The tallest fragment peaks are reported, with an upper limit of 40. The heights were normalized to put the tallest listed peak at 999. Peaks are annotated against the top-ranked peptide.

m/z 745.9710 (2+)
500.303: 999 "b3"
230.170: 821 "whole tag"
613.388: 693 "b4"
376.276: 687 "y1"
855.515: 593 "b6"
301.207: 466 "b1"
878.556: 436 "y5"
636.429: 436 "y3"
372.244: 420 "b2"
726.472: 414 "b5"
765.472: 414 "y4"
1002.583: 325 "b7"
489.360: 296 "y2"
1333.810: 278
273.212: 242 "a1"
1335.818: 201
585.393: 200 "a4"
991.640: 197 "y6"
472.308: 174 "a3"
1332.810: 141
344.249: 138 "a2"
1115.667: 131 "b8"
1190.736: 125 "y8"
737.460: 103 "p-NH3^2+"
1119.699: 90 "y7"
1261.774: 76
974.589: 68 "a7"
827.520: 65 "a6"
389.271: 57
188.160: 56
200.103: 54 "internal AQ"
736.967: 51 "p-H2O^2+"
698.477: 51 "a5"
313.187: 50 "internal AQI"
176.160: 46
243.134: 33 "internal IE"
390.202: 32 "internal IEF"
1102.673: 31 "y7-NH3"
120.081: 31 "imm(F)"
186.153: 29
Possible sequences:
* (tmt)-AAQIIEFIK(tmt) - firm, 99%
Modified residues: a TMT 6/10/11-plex tag on the N-terminus and a TMT 6/10/11-plex tag on K9 | Calculated monoisotopic mass: 1489.9274 Da | Precursor error: +0.0 ppm | Intensity explained: 91% | Backbone bonds with an ion: 8 of 8 | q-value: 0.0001 | Taxon: Drosophila melanogaster | Precursor neutral mass: 1489.927 Da

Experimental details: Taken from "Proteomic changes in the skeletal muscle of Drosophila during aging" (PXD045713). Sampled organism(s): Drosophila melanogaster. Sample details: run type: fraction series; strain: w1118; material: thorax (skeletal muscle), male; mixed conditions: age 1 week and 8 weeks; fraction: 6. Digestion protease: trypsin. Spectra from Orbitrap Fusion, fragmentation method HCD.